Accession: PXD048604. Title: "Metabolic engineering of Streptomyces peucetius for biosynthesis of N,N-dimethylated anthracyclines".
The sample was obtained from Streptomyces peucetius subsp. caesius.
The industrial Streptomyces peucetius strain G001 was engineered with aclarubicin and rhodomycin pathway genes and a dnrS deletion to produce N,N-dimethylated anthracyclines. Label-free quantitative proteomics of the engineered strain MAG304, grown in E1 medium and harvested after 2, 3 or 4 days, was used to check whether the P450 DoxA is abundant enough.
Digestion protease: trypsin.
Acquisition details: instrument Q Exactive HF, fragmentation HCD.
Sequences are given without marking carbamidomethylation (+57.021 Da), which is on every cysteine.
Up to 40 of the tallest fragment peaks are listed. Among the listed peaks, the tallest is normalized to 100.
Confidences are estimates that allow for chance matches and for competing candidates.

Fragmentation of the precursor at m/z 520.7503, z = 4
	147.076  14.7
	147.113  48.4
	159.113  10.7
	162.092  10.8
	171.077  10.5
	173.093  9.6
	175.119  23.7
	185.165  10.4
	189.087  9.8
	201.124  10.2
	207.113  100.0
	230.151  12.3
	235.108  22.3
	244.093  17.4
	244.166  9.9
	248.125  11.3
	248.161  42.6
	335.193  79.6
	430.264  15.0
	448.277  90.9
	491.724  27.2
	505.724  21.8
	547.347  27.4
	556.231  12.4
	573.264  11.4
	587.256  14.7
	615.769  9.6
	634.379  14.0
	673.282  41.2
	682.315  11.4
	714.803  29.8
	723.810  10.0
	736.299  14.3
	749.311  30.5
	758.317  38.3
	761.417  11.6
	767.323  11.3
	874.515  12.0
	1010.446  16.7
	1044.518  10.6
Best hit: SFESHREHYGDTSVLSTK (99%)
Modifications: none | Formula: C89H134N26O32 | Theoretical neutral mass: 2078.9657 Da | Bond coverage: 11 of 17 | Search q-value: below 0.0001 | Observed mass: 2078.972 Da | Residues the ladder does not order: S1-F2, E3-H8
Fragment annotation: 147.113 y(1); 171.077 internal TS-H2O; 189.087 internal TS; 201.124 internal LS; 207.113 a(2); 230.151 y(2)-H2O; 235.108 b(2); 248.161 y(2); 335.193 y(3); 430.264 y(4)-H2O; 448.277 y(4); 505.724 b(8)²⁺; 547.347 y(5); 587.256 b(9)²⁺; 615.769 b(10)²⁺; 634.379 y(6); 673.282 b(11)²⁺; 714.803 b(12)-H2O²⁺; 723.810 b(12)²⁺; 758.317 b(13)-H2O²⁺; 767.323 b(13)²⁺; 1010.446 b(8)